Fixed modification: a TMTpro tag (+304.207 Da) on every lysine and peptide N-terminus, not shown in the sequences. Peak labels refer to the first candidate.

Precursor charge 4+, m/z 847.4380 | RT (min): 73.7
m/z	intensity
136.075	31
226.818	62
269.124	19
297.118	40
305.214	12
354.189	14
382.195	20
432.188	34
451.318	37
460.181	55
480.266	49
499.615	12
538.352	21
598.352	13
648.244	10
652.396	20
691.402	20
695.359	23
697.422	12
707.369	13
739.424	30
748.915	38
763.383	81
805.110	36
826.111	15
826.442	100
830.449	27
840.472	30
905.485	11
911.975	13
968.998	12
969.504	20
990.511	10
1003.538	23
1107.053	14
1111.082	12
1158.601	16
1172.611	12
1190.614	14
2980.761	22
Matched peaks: 480.266 [y4], 763.383 [y7], 382.195 [y7²⁺], 990.511 [y9], 707.369 [b4], 691.402 [b7²⁺], 748.915 [b8²⁺], 830.449 [b9²⁺], 911.975 [b10²⁺], 968.998 [b11²⁺], 1107.053 [b13²⁺], 136.075 [Y immonium], 305.214 [whole tag], 969.504 [b11²⁺+i]
Rank 1: TGPM[Oxidation]IEKDYYNFEALNIPADHPAR - fairly high
Modified residues: oxidation on M4
Error: -1.0 ppm
Share of listed intensity explained: 34%
Bonds covered: 10 of 23
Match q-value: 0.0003
Source protein: Phenylalanine--tRNA ligase alpha subunit (pheS, Q6MMJ2)
Taxon: Bdellovibrio bacteriovorus
Measured neutral mass: 3385.723 Da

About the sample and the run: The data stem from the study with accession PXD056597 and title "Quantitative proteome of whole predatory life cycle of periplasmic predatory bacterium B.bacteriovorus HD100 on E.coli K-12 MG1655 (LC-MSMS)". The sample was taken from Bdellovibrio bacteriovorus HD100. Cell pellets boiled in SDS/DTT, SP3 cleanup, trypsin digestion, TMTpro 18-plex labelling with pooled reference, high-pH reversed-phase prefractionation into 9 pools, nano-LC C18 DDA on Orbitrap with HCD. Experimental condition: strain: HD100 and K-12 MG1655; material: cell pellet; genotype: wild type; medium: Ca/HEPES buffer. Digestion protease: trypsin. Spectra were acquired on Orbitrap Fusion Lumos.